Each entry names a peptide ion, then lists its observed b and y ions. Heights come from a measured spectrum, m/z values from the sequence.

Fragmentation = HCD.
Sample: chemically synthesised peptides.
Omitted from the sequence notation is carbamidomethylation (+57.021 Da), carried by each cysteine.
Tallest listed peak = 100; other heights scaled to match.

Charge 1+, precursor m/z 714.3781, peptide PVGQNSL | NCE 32
197.1284 / 53 (b2); 219.1339 / 9 (y2); 254.1499 / 40 (b3); 333.1768 / 33 (y3); 382.2085 / 100 (b4)
461.2354 / 10 (y4); 496.2514 / 41 (b5); 518.2569 / 22 (y5); 583.2834 / 25 (b6); 617.3253 / 14 (y6)

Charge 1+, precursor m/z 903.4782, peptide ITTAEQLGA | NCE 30
147.0764 / 28 (y2); 215.1390 / 29 (b2); 260.1605 / 20 (y3); 316.1867 / 14 (b3); 387.2238 / 31 (b4)
388.2191 / 27 (y4); 516.2664 / 51 (b5); 517.2617 / 9 (y5); 644.3250 / 100 (b6); 757.4091 / 43 (b7)

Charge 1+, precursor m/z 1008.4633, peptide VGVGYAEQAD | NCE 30
134.0448 / 27 (y1); 205.0819 / 48 (y2); 256.1656 / 25 (b3); 313.1870 / 38 (b4); 333.1405 / 64 (y3)
476.2504 / 68 (b5); 533.2202 / 51 (y5); 547.2875 / 100 (b6); 676.3301 / 72 (b7); 804.3887 / 81 (b8)
875.4258 / 73 (b9)

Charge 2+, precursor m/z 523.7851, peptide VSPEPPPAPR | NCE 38
187.1077 / 4 (b2); 269.1608 / 47 (y5²⁺); 272.1717 / 3 (y2); 317.6872 / 100 (y6²⁺); 343.2088 / 1 (y3)
430.7349 / 2 (y8²⁺); 440.2616 / 28 (y4); 537.3143 / 30 (y5); 634.3671 / 89 (y6); 763.4097 / 4 (y7)
860.4625 / 8 (y8)

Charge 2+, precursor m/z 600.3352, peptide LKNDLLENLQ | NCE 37
147.0764 / 100 (y1); 242.1863 / 9 (b2); 260.1605 / 25 (y2); 356.2292 / 6 (b3); 374.2034 / 2 (y3)
471.2562 / 22 (b4); 584.3402 / 24 (b5); 697.4243 / 13 (b6); 826.4669 / 9 (b7); 940.5098 / 16 (b8)
1053.5939 / 3 (b9); 1086.5790 / 1 (y9)

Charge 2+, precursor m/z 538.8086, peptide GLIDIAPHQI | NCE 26
132.1019 / 3 (y1); 171.1128 / 26 (b2); 260.1605 / 6 (y2); 284.1969 / 15 (b3); 339.7003 / 3 (y6²⁺)
397.2194 / 27 (y3); 399.2238 / 35 (b4); 453.7558 / 13 (y8²⁺); 494.2722 / 72 (y4); 512.3079 / 9 (b5)
565.3093 / 61 (y5); 583.3450 / 4 (b6); 678.3933 / 39 (y6); 793.4203 / 100 (y7); 817.4567 / 2 (b8)
906.5043 / 29 (y8); 945.5153 / 2 (b9)

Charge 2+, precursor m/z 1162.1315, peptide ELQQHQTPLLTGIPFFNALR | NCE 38
175.1190 / 33 (y1); 288.2030 / 5 (y2); 359.2401 / 7 (y3); 371.1925 / 20 (b3); 473.2831 / 11 (y4)
499.2511 / 12 (b4); 620.3515 / 8 (y5); 636.3100 / 32 (b5); 645.3461 / 5 (b11²⁺); 764.3686 / 32 (b6)
767.4199 / 6 (y6); 864.4727 / 99 (y7); 913.0096 / 3 (y16²⁺); 977.5567 / 7 (y8); 1034.5781 / 30 (y9)
1075.5531 / 2 (b9); 1135.6259 / 43 (y10); 1248.7100 / 23 (y11); 1361.7939 / 9 (y12); 1458.8468 / 100 (y13)
1559.8944 / 26 (y14); 1687.9530 / 11 (y15)

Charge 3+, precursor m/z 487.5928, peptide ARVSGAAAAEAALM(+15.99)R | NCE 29
175.1190 / 12 (y1); 218.1228 / 3 (y3²⁺); 253.6414 / 8 (y4²⁺); 271.6559 / 3 (b6²⁺); 289.1600 / 6 (y5²⁺)
307.1745 / 20 (b7²⁺); 322.1544 / 21 (y2); 342.6930 / 50 (b8²⁺); 353.6812 / 2 (y6²⁺); 378.2116 / 29 (b9²⁺)
389.1998 / 5 (y7²⁺); 435.2384 / 42 (y3); 442.7329 / 21 (b10²⁺); 471.2674 / 3 (b5); 478.2514 / 7 (b11²⁺)
506.2755 / 64 (y4); 513.7700 / 1 (b12²⁺); 542.3045 / 29 (b6); 577.3126 / 83 (y5); 613.3416 / 98 (b7)
684.3787 / 100 (b8); 706.3552 / 47 (y6); 755.4158 / 43 (b9); 777.3923 / 22 (y7); 848.4294 / 4 (y8)
884.4584 / 16 (b10); 955.4955 / 2 (b11); 1026.5327 / 2 (b12)

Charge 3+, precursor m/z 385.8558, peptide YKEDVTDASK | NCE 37
147.1128 / 58 (y1); 211.1077 / 2 (b3²⁺); 234.1448 / 100 (y2); 261.1319 / 2 (y5²⁺); 268.6212 / 13 (b4²⁺)
292.1656 / 27 (b2); 305.1819 / 70 (y3); 420.2089 / 67 (y4); 421.2082 / 29 (b3); 521.2566 / 37 (y5)
536.2351 / 34 (b4); 620.3250 / 2 (y6); 635.3035 / 5 (b5)

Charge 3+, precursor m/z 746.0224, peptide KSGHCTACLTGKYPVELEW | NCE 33
205.0972 / 100 (y1); 334.1397 / 10 (y2); 336.1501 / 5 (b6²⁺); 371.6687 / 8 (b7²⁺); 410.2146 / 20 (b4)
451.6840 / 23 (b8²⁺); 508.2260 / 13 (b9²⁺); 558.7499 / 8 (b10²⁺); 570.2453 / 10 (b5); 587.2606 / 4 (b11²⁺)
651.3081 / 10 (b12²⁺); 671.2930 / 9 (b6); 732.8398 / 23 (b13²⁺); 742.3301 / 16 (b7); 772.3876 / 8 (y6)
781.3661 / 8 (b14²⁺); 830.9003 / 11 (b15²⁺); 895.4216 / 24 (b16²⁺); 902.3607 / 14 (b8); 935.4509 / 3 (y7)
951.9637 / 8 (b17²⁺); 1015.4448 / 12 (b9); 1016.4850 / 12 (b18²⁺); 1116.4924 / 10 (b10); 1173.5139 / 5 (b11)
1301.6089 / 3 (b12); 1464.6722 / 2 (b13)

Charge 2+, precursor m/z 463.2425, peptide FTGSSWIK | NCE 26
147.1128 / 6 (y1); 249.1234 / 28 (b2); 260.1969 / 5 (y2); 389.7083 / 3 (y7²⁺); 446.2762 / 2 (y3)
533.3082 / 4 (y4); 620.3402 / 6 (y5); 677.3617 / 100 (y6); 778.4094 / 43 (y7)